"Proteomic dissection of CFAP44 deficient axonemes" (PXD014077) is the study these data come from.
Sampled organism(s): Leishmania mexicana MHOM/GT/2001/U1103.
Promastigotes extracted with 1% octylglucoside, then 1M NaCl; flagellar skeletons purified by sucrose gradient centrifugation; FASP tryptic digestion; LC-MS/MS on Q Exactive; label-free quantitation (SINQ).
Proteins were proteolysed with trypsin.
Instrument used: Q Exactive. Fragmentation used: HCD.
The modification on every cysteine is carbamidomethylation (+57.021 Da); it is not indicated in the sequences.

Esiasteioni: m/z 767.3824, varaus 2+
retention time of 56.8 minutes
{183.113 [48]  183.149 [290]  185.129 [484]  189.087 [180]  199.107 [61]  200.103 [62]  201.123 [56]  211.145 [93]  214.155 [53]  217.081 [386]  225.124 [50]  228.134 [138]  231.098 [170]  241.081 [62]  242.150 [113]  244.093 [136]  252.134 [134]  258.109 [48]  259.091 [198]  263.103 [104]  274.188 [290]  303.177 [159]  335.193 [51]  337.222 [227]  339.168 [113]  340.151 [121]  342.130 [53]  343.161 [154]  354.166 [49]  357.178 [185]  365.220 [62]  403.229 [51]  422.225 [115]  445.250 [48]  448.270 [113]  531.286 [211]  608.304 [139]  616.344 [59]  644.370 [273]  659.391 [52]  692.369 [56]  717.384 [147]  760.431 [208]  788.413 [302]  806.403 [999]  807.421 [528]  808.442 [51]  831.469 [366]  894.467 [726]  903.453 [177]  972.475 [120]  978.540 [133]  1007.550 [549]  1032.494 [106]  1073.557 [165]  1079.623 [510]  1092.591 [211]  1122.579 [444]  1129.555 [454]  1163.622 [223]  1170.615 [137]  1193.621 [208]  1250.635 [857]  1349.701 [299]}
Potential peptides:
1) SEFPGPIPTWSSTK, almost certain
Molecular formula: C71H104N16O22; Error: -0.6 ppm; Bonds covered: 7 of 13; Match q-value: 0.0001; Species: Leishmania mexicana; Measured neutral mass: 1532.750 Da; Order not fixed by the main ion series: S1-E2, G5-I7, P8-T9, S12-K14
Fragment annotation:
ion	m/z
y3	335.193
y4	422.225
y5	608.304
y7	806.403
y10	1073.557
y11	1170.615
b2	217.081
a2	189.087
Looks chimeric with: AIVGADLSYIQEVR [z=2] - b2 185.129, y2 274.188, y3 403.229, y4 531.286, y5 644.370, y7 894.467, y8 1007.550, y9 1122.579, y10 1193.621, y11 1250.635, y12 1349.701